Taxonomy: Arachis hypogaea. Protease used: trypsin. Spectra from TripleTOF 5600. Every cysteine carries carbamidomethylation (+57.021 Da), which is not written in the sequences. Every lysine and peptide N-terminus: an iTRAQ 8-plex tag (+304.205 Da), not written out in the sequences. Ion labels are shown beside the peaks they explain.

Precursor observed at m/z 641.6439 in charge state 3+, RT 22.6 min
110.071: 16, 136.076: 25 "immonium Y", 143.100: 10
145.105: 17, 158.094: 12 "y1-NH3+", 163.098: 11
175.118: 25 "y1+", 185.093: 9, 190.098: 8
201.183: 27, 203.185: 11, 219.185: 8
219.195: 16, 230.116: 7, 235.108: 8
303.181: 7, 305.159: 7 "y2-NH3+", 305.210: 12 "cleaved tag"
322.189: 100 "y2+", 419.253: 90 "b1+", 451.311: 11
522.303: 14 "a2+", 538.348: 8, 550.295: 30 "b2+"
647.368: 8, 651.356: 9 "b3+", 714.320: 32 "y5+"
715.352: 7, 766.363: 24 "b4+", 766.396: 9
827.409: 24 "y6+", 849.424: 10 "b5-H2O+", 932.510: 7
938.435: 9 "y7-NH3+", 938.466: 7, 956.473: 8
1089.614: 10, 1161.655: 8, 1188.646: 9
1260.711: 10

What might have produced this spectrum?
NMTDTTQLNYDFR (prob. 99%)

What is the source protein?
Coatomer subunit alpha (Ahy_B03g068055, A0A445A8G9), residues 1145 to 1157; it is shared, with other genes numbering 1.

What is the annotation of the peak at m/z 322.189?
m/z 322.189 = y2+; the last 2 residues (FR), charge 1+.